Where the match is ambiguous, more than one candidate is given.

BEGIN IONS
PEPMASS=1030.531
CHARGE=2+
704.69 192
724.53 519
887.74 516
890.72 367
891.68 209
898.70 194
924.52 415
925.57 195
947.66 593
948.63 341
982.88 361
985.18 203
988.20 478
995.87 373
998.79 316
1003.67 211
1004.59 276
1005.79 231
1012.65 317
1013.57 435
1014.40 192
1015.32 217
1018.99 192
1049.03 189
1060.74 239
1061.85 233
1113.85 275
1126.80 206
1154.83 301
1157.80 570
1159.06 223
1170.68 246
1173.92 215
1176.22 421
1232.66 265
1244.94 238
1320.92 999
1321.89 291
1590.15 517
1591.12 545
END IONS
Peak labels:
mz,ion
704.69,y6
890.72,y8 +DA
947.66,y9 +G
1060.74,y10 +L
1173.92,y11 +L
1244.94,y12 +A
1590.15,y15 +PFT
887.74,b8
1113.85,b10 +LL
1170.68,b11 +G
891.68,y8 iso1
948.63,y9 iso1
1591.12,y15 iso1
Putative peptide: GVWQPFTALLGDAPDTFPK, probability 90%
Modifications: none
Monoisotopic mass: 2059.0415 Da
Bonds covered: 7 of 18
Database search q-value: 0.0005

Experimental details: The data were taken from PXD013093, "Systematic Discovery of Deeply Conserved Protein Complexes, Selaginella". The sample under study is from Selaginella moellendorffii. Sample details: run type: fraction series; material: green tissue; extract: native protein extract, size exclusion chromatography; fraction: SEC fraction 23. Digestion enzyme: trypsin. These spectra were measured on Orbitrap Fusion Lumos. Low-resolution MS/MS; allow 0.5 m/z on fragment masses.